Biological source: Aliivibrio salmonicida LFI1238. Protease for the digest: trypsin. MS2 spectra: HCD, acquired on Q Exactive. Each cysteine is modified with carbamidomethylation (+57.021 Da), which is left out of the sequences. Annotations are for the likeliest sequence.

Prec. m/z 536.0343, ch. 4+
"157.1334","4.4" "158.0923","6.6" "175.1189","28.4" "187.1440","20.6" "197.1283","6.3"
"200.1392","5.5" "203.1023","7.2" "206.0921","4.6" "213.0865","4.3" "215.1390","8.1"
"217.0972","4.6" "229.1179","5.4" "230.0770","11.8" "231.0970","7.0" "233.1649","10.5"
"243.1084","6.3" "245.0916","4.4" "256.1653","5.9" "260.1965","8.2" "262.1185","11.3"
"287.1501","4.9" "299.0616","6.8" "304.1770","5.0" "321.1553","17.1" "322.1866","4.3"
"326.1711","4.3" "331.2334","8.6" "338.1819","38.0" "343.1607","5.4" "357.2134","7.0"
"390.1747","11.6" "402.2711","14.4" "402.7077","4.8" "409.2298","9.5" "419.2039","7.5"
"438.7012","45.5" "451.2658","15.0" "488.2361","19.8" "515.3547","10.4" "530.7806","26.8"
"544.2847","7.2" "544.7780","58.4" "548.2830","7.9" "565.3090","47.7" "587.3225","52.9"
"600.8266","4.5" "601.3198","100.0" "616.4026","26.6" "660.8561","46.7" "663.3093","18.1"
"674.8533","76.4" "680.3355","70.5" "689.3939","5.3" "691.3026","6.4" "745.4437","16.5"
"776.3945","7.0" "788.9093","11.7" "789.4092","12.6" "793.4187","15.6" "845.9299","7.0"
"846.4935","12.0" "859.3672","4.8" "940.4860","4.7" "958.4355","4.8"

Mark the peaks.
175.12 is y1 +R | 338.18 is y2 +Y | 451.27 is y3 +I | 565.31 is y4 +N | 680.34 is y5 +D | 793.42 is y6 +I | 940.49 is y7 +F | 304.18 is b2 +FR | 419.20 is b3 +D | 438.70 is b7^2 | 488.24 is b8^2 +V | 544.78 is b9^2 +L | 601.32 is b10^2 +L | 674.85 is b11^2 +F | 788.91 is b13^2 +ID | 845.93 is b14^2 +N | 158.09 is y1-NH3 | 321.16 is y2-NH3 | 548.28 is y4-NH3 | 663.31 is y5-NH3 | 776.39 is y6-NH3 | 287.15 is b2-NH3 | 859.37 is b7-NH3 | 958.44 is b8-NH3 | 229.12 is int. ID | 230.08 is int. DN | 343.16 is int. IDN | 789.41 is b13^2 isotope

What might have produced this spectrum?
{"FRDEGRDVLLFIDNIYR": "secure, 99%"}
Looks chimeric with: FNQIGSLTETLAAIK/3 at m/z 535.97, with 260.20 is y2 | 262.12 is b2 | 331.23 is y3 | 390.17 is b3 | 402.27 is y4 | 515.35 is y5 | 616.40 is y6 | 745.44 is y7 | 846.49 is y8